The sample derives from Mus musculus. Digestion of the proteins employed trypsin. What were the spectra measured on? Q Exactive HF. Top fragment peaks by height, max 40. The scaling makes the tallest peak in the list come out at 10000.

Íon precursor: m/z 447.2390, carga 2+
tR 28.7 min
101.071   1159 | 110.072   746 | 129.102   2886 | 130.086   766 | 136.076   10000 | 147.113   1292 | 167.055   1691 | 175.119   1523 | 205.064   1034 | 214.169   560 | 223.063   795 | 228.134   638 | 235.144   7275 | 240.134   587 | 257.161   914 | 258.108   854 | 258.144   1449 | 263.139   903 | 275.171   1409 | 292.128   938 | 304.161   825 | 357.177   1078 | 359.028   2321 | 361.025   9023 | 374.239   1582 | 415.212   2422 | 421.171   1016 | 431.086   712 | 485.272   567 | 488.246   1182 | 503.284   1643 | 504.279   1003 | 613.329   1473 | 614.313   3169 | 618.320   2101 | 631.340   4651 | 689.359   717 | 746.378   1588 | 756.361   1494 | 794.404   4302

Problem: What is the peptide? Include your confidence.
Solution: VYQEVQK (99%)

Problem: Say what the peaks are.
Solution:
101.071,Q immonium
129.102,y1-H2O
130.086,y1-NH3
136.076,Y immonium
147.113,y1
228.134,int(VQ)
235.144,a2
257.161,y2-H2O
258.108,int(QE)
258.144,y2-NH3
263.139,b2
275.171,y2
292.128,int(YQ)
357.177,int(QEV)
374.239,y3
421.171,int(YQE)
485.272,y4-H2O
503.284,y4
613.329,y5-H2O
614.313,y5-NH3
631.340,y5
794.404,y6
Probable second peptide in the scan: M(+15.99)GANSLER, 2+, precursor 447.21. Ions: y1 175.119, b2 205.064, y2 304.161, y4 504.279, y5 618.320, y6 689.359, y7 746.378